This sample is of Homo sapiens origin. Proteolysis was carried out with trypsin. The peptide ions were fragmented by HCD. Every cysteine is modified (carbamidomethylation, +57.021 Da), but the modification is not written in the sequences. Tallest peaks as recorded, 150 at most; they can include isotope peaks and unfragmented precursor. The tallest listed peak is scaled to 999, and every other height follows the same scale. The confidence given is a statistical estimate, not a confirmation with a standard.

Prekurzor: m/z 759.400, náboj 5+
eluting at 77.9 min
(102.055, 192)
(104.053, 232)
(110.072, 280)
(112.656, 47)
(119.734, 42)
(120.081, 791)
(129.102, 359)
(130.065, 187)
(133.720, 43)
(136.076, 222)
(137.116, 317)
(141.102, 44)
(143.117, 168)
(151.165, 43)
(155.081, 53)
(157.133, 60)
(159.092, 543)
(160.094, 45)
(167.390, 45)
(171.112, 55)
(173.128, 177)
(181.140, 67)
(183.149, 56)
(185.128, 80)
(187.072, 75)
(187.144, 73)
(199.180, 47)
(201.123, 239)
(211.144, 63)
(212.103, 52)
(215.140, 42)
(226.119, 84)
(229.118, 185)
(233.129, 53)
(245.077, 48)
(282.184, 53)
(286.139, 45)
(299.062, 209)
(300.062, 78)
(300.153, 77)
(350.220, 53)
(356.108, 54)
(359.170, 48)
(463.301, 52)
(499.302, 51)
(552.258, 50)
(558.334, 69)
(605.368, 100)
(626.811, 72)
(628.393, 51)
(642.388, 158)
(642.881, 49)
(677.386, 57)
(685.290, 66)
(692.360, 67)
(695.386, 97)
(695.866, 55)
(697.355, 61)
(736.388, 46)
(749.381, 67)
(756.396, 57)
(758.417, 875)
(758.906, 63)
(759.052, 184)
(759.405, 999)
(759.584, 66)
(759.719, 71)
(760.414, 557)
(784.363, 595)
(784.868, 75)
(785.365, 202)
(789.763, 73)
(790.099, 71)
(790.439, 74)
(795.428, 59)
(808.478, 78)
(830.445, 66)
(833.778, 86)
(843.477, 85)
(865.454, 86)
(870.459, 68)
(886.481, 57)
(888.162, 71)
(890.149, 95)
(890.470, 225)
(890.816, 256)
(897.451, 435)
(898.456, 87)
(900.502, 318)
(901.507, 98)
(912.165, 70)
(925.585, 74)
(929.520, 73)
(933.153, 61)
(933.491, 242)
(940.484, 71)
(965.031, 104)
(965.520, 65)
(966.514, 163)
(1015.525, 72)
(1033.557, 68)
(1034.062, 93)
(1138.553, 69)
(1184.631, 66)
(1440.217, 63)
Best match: VIHDN[Deamidated]FGIVEGLMTTVHAITATQKTVDGPSGKLWR
Probability: 0.90
Other contenders: none close
Modified residues: deamidation on N5; Protein match: Glyceraldehyde-3-phosphate dehydrogenase (GAPDH, P04406); Residues: 163-197; Observed mass: 3791.964 Da; Order not fixed by the main ion series: V1-H3, N5-G7, G11-M13, T14-V16, I19-V26, P29-R35
Fragment annotation: 102.055 imm. E, 104.053 imm. M, 110.072 imm. H, 120.081 imm. F, 159.092 imm. W, 160.094 imm. W M+1, 233.129 b4^2, 286.139 int. VEG, 300.153 int. EGL, 350.220 b3, 759.405 prec^5, 784.363 b7, 785.365 b7 M+1, 789.763 y22^3, 790.099 y22^3 M+1, 790.439 y22^3 M+2, 843.477 y7, 890.149 y25^3, 897.451 b8, 898.456 b8 M+1, 900.502 y8, 901.507 y8 M+1, 929.520 y17^2, 933.153 y26^3, 965.031 y18^2, 1015.525 y9, 1033.557 y19^2, 1034.062 y19^2 M+1